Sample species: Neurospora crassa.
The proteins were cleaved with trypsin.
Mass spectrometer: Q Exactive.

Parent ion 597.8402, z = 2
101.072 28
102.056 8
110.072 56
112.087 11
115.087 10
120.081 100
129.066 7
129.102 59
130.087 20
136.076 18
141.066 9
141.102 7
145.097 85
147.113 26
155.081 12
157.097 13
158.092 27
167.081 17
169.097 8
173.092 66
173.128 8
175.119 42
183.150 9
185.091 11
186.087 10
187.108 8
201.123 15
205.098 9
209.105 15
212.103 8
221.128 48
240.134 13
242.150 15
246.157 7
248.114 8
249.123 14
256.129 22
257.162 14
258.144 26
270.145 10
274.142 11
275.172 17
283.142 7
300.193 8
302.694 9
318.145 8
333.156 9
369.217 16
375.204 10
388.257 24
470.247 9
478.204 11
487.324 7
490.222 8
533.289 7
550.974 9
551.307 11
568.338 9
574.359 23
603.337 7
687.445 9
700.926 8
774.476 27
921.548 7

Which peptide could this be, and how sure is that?
TATFSISVLQK
Match probability: 99%

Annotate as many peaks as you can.
120.08 (imm. F), 145.10 (a2), 173.09 (b2), 129.10 (y1-H2O), 221.13 (TF-CO internal), 101.07 (imm. Q), 774.48 (y7), 147.11 (y1), 258.14 (y2-NH3), 388.26 (y3), 574.36 (y5), 256.13 (b3-H2O), 130.09 (y1-NH3), 275.17 (y2), 242.15 (LQ internal), 201.12 (SI internal), 257.16 (y2-H2O), 249.12 (TF internal), 155.08 (b2-H2O), 274.14 (b3), 687.45 (y6), 169.10 (SV-H2O internal), 300.19 (ISV internal), 187.11 (SV internal), 490.22 (b5-H2O), 173.13 (SI-CO internal), 921.55 (y8), 487.32 (y4)

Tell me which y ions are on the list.
y1, y2, y3, y4, y5, y6, y7 and y8.

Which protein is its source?
ATP-dependent RNA helicase eIF4A (tif-1, Q7RV88), residues 75 to 85.

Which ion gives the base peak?
At m/z 120.081 the ion is imm. F, which denotes the immonium ion of phenylalanine.